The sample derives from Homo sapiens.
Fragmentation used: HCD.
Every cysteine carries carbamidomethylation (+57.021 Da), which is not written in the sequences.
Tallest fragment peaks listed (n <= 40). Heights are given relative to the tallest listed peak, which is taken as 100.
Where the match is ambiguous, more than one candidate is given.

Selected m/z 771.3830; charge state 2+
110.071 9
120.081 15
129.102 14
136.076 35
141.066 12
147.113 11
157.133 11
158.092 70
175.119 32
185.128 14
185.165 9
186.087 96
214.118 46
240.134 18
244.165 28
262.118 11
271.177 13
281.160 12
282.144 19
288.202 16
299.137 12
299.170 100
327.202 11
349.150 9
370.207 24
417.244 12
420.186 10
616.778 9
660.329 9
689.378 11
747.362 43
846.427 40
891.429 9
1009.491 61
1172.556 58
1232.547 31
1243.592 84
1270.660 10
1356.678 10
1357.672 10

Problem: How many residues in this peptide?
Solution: 13 residues long.

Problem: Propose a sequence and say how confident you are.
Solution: NAIAYYVSNEELR (0.99)

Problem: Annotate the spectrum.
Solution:
mz,ion
136.076,imm(Y)
157.133,int(AI-CO)
158.092,a2
175.119,y1
185.128,int(AI)
186.087,b2
271.177,a3
281.160,b3-H2O
282.144,b3-NH3
288.202,y2
299.170,b3
370.207,b4
417.244,y3
660.329,y5
747.362,y6
846.427,y7
1009.491,y8
1172.556,y9
1243.592,y10
1356.678,y11
1357.672,y11 isotope

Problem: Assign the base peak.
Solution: The ion at m/z 299.170 is b3, corresponding to the first 3 residues (NAI), charge 1+.